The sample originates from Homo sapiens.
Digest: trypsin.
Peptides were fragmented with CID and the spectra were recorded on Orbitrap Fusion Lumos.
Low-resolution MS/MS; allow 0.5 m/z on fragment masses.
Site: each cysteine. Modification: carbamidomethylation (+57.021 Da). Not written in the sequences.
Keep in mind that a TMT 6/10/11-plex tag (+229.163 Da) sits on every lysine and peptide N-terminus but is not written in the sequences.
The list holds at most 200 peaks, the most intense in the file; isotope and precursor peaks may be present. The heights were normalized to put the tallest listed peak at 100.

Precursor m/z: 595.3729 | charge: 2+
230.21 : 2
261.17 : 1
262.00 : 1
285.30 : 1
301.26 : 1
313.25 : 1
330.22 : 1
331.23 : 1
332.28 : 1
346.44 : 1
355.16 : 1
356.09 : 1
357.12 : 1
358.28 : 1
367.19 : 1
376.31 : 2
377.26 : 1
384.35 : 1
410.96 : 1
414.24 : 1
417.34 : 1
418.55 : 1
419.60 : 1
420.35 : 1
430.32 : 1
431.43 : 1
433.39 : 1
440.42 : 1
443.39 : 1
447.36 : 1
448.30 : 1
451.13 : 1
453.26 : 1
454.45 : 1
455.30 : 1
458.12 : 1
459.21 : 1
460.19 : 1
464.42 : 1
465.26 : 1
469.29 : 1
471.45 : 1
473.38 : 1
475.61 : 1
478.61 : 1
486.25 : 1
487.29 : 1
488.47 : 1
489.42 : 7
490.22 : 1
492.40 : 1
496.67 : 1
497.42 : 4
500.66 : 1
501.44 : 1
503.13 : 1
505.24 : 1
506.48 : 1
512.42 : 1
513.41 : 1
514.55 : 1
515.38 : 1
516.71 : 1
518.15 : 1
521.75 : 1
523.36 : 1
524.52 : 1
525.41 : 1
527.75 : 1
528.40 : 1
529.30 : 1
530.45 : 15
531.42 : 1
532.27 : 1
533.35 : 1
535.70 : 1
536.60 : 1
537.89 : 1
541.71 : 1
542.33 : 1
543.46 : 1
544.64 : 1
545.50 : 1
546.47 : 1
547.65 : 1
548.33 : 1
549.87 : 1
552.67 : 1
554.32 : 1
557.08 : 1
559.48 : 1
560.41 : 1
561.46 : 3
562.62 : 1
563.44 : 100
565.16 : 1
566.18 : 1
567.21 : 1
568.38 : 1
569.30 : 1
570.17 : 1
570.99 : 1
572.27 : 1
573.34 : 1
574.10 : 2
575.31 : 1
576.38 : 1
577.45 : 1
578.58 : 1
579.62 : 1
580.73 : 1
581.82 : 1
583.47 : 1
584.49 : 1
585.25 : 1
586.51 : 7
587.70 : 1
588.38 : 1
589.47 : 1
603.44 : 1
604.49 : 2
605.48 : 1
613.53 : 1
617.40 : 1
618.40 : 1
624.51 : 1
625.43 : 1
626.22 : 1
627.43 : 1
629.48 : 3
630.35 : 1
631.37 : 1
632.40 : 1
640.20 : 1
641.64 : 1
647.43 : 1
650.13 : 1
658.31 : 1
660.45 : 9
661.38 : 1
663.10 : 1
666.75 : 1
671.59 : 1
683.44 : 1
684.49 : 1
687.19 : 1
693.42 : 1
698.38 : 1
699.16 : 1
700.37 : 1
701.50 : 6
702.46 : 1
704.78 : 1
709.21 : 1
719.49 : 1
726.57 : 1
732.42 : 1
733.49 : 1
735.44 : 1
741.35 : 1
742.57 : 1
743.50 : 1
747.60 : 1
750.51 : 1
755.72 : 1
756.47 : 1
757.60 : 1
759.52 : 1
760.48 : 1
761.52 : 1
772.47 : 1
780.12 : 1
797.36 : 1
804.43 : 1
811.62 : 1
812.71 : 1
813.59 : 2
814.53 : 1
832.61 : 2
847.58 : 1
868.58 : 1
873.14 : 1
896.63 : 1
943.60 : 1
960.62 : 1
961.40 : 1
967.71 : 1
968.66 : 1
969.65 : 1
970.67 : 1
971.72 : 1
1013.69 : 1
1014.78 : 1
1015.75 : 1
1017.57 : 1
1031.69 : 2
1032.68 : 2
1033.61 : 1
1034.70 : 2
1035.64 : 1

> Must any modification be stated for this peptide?
Yes, this peptide has oxidation on M1.

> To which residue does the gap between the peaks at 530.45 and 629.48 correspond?
For a gap of 99.03, the match is valine (V), with residue mass 99.07.

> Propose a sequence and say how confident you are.
M[Oxidation]ALVPGK 99%

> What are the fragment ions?
y1 at 376.31; y3 at 530.45; y4 at 629.48; y6 at 813.59; b3 at 561.46; b4 at 660.45; prec-H2O 2+ at 586.51; y3 isotope at 531.42; b3 isotope at 562.62; y4 isotope at 630.35; b4 isotope at 661.38

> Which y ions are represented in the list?
y1, y3, y4 and y6.

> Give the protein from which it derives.
Leucine--tRNA ligase, mitochondrial (LARS2, Q15031), residues 333 to 339.

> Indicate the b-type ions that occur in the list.
b3 and b4.

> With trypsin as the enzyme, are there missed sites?
Zero missed sites.